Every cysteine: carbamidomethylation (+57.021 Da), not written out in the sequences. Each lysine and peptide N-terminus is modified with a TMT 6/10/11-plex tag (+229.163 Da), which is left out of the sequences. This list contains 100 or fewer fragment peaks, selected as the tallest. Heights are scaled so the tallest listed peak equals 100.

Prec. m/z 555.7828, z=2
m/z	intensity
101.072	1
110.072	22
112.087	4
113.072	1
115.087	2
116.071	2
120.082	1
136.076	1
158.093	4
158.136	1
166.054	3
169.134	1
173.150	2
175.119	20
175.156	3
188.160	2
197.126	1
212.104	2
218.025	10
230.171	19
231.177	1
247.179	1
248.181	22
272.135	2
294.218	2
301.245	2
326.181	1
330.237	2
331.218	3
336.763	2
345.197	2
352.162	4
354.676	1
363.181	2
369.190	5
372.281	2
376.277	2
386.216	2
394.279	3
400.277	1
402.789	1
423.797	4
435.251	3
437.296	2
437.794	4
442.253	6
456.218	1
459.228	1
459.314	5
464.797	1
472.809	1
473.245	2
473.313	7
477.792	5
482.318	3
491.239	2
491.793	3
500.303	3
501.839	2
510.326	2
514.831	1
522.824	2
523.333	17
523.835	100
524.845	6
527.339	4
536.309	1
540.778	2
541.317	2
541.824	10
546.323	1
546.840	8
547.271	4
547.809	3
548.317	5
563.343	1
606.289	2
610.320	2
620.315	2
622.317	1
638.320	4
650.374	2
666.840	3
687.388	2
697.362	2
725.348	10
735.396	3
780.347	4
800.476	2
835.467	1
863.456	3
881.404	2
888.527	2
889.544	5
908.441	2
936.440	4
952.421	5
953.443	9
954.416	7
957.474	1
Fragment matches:
| m/z | ion |
|---|---|
| 175.119 | y(1) |
| 386.216 | y(3) |
| 473.245 | y(4) |
| 620.315 | y(5) |
| 780.347 | y(6) |
| 331.218 | b(1) |
| 638.320 | b(3) |
| 725.348 | b(4) |
| 936.440 | b(6) |
| 158.093 | y(1)-NH3 |
| 272.135 | y(2)-NH3 |
| 369.190 | y(3)-NH3 |
| 456.218 | y(4)-NH3 |
| 610.320 | a(3) |
| 547.271 | precursor-NH3^2 |
| 112.087 | Imm-R-NH3 |
| 120.082 | Imm-F |
| 230.171 | tag ion |
Call: TCFSPNR
Match probability: 99%
Other possibilities: none found
Molecular formula: C44[13C]4H76N13[15N]O14S; Monoisotopic mass: 1109.5491 Da; Bonds covered: 5 of 6; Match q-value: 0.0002; From protein: Eukaryotic translation initiation factor 3 subunit F (Eif3f, D4AC36); Species: Rattus norvegicus; Order not fixed by the main ion series: P5-N6

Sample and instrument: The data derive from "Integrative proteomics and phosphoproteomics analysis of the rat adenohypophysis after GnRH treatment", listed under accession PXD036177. The biological source of the sample is Rattus norvegicus. The sample was digested using trypsin. Instrument and fragmentation method: Q Exactive HF, HCD.